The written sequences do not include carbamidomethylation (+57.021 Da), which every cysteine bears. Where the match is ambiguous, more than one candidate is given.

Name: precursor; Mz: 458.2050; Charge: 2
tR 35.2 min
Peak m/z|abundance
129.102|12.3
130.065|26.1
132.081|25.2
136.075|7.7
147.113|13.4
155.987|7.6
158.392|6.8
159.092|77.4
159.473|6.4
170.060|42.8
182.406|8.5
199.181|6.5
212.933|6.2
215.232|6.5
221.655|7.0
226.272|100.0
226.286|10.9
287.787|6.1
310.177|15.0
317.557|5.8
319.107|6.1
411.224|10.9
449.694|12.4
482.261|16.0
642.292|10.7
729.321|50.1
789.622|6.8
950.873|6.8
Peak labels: 147.113 is y1 | 310.177 is y2 | 411.224 is y3 | 482.261 is y4 | 642.292 is y5 | 729.321 is y6 | 129.102 is y1-H2O | 449.694 is precursor-NH3²⁺ | 319.107 is int. SCA | 136.075 is immonium Y | 159.092 is immonium W
Best hit: WSCATYK (99%)
Modifications: only the fixed ones
Formula: C41H58N10O12S
Mass error: -0.2 ppm
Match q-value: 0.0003

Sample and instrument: Species in the dataset: Synechocystis sp. PCC 6803 and Chlamydomonas reinhardtii. Sample conditions: extract: co-immunoprecipitation eluate, in-gel trypsin digest. Proteins were proteolysed with trypsin. Acquired with HCD fragmentation.